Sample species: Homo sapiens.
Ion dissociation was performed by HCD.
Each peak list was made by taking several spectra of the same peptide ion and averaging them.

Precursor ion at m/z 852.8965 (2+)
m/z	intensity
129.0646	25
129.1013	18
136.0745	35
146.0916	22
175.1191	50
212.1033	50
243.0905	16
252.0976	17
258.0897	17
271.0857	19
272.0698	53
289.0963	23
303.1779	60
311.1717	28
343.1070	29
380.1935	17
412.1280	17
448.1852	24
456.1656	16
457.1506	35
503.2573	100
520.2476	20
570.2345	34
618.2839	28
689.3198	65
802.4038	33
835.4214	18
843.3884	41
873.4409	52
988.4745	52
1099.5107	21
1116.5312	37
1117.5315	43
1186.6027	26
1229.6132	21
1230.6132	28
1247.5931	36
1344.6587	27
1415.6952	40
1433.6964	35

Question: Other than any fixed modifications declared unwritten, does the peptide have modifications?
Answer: Yes. Mods: carbamidomethylation on C2.

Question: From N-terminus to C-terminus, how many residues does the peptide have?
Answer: 15 amino acid residues.

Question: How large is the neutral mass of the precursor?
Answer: Multiplying (m/z − 1.00728) by 2 gives a neutral mass of 1703.778 Da.

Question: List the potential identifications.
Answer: {"QC(+57.02)AELETAIADAEQR": 0.99}

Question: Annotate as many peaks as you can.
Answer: y1 (175.1191), b2-H2O (271.0857), b2-NH3 (272.0698), b2 (289.0963), y2 (303.1779), b3-NH3 (343.1070), y4 (503.2573), y5 (618.2839), y6 (689.3198), y7 (802.4038), y8 (873.4409)

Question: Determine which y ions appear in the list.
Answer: y1, y2, y4, y5, y6, y7 and y8.

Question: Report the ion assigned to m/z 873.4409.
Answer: The ion y8 accounts for m/z 873.4409: the last 8 residues (AIADAEQR), charge 1+.